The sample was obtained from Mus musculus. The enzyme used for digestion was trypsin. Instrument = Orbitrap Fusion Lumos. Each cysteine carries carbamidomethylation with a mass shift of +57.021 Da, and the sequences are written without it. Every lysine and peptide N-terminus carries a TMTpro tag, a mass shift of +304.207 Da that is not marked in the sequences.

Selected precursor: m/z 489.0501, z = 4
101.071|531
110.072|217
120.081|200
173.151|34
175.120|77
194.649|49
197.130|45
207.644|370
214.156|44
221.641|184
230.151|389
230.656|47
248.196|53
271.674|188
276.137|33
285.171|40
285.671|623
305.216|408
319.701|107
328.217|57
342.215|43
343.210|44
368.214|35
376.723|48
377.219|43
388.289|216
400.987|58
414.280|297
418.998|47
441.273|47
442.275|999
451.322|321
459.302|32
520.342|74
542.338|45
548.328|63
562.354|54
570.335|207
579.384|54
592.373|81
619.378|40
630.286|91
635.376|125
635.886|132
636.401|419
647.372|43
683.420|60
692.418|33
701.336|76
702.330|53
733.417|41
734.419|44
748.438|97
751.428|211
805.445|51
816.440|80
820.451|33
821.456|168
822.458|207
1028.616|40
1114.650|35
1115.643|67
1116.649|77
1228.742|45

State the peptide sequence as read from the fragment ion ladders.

Precursor record: m/z 489.0501 | charge 4+ | neutral mass 1952.171 Da.

Start at 19.018 (water plus a proton) and follow the y series from the C-terminus:
y1 451.322: +432.304 = K(+304.21)
y2 579.384: +128.062 = Q
y3 636.401: +57.017 = G
y4 751.428: +115.027 = D
Remaining mass between the last y ion and MH+: 1201.75 = a gap, not read here

b series | from N-terminus | start H+ (1.007):
b1 442.275: +441.268 = H with the terminal +304.21
b2 570.335: +128.060 = Q
b3 683.420: +113.085 = L/I

The complement of y 751.428 lies 519.34 from b 683.420: a gap, perhaps K(+304.21) + S

From these steps alone: HQL[519.34]DGQK. Leu and Ile weigh the same, so both are written L.

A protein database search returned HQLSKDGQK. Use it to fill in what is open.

519.34 Da is SK[+304.2071], whose residues add up to 519.334.
The whole peptide comes to 1952.162 Da, against 1952.171 measured.

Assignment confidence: 99%
Assigned peaks: 101.07 = imm. Q | 110.07 = imm. H | 221.64 = b1^2+ | 285.67 = b2^2+ | 305.22 = tag ion | 342.22 = b3^2+ | 376.72 = b4-H2O^2+ | 377.22 = b4-NH3^2+ | 414.28 = a1 | 442.28 = b1 | 451.32 = y1 | 520.34 = SK internal | 542.34 = a2 | 562.35 = y2-NH3 | 570.34 = b2 | 579.38 = y2 | 592.37 = y5^2+ | 619.38 = y3-NH3 | 635.38 = SKD internal | 635.89 = y6^2+ | 636.40 = y3 | 683.42 = b3 | 692.42 = y7^2+ | 733.42 = y4-H2O | 751.43 = y4